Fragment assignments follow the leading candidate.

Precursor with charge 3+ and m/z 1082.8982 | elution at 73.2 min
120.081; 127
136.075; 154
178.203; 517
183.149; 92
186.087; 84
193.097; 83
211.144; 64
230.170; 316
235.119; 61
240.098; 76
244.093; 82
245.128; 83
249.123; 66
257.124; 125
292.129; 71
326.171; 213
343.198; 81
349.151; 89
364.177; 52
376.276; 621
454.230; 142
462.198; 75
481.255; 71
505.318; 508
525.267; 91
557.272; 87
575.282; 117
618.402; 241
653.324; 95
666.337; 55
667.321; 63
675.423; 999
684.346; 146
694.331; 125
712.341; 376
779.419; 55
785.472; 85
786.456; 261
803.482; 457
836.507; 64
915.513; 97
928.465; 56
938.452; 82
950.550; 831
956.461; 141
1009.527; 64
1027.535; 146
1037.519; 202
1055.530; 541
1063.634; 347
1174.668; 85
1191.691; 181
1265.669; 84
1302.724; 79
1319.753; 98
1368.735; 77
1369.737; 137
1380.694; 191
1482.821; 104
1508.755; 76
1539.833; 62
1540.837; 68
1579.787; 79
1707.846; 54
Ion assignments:
376.28: y1
505.32: y2
618.40: y3
675.42: y4
803.48: y5
950.55: y6
1063.63: y7
1191.69: y8
1319.75: y9
1482.82: y10
1539.83: y11
462.20: b4
575.28: b5
712.34: b6
956.46: b8
1055.53: b9
1265.67: b11
1380.69: b12
1508.76: b13
1579.79: b14
1707.85: b15
785.47: y5-H2O
786.46: y5-NH3
1174.67: y8-NH3
1302.72: y9-NH3
557.27: b5-H2O
694.33: b6-H2O
938.45: b8-H2O
1037.52: b9-H2O
249.12: a2
684.35: a6
928.47: a8
1027.54: a9
183.15: int. PL-CO
186.09: int. AN
211.14: int. PL
235.12: int. HP
244.09: int. DQ
245.13: int. PF
257.12: int. QQ
292.13: int. YQ
326.17: int. PLD
349.15: int. QGY
454.23: int. PLDQ
481.26: int. HPFV
525.27: int. PLDQA
653.32: int. PLDQAQ
120.08: immonium F
136.08: immonium Y
230.17: whole tag
1540.84: y11 M+1
Best hit: EFANIHPFVPLDQAQGYQQLFQGLEK[TMT6plex]
Probability: 0.99
Close rivals: none
PTMs: a TMT 6/10/11-plex tag on K26; Elemental formula: C148[13C]4H225N36[15N]O42; Precursor mass error: +0.5 ppm; Bond coverage: 20 of 25; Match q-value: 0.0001; Organism: Mus musculus; Observed mass: 3245.673 Da; Residues whose order the peaks leave open: E1-N4, P7-F8, P10-L11

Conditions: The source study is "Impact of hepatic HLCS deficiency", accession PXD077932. The biological source of the sample is Mus musculus. Enzyme used for proteolysis: trypsin. Setup: Orbitrap Fusion Lumos, HCD.